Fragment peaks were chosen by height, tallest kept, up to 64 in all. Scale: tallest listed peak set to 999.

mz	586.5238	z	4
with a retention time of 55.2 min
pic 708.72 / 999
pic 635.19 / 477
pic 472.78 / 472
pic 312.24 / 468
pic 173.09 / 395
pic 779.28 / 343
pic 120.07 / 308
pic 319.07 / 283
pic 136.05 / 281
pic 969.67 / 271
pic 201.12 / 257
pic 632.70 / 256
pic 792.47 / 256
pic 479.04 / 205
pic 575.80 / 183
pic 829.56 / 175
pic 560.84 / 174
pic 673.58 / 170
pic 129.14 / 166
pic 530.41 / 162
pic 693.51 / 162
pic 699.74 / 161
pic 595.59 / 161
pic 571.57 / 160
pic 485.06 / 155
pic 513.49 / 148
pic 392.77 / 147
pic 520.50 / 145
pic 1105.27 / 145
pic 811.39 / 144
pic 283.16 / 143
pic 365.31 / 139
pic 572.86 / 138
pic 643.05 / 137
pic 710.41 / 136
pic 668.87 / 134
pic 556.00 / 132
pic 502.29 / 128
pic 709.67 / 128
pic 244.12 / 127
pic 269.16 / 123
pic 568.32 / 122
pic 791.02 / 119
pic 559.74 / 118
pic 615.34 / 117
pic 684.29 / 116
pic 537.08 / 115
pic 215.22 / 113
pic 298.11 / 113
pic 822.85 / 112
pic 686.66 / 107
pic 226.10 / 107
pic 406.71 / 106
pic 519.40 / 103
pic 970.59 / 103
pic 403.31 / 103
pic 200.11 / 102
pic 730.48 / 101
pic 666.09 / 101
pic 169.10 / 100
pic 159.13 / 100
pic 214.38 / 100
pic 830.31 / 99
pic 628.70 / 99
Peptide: EGHAFADTVFGNKPWC[+57.0215]VDHR (fairly confident)
Chemical formula: C104H147N31O30S; Cleavages seen: 5 of 19; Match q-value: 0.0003
Fragment assignments: 120.07 [Imm-F], 214.38 [y3(2+)], 312.24 [y2], 472.78 [y11(3+)], 635.19 [y10(2+)], 708.72 [y11(2+)], 710.41 [b7-H2O], 829.56 [b8 or b15(2+)], 969.67 [y7], 970.59 [y7 iso1]

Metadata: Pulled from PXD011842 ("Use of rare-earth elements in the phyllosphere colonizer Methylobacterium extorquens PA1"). Species sampled: Methylorubrum extorquens PA1. The sample: strain: PA1; material: bacterial cells. The digestion used trypsin. Instrument and fragmentation method: Orbitrap Fusion, HCD. Low-resolution MS/MS; allow 0.5 m/z on fragment masses.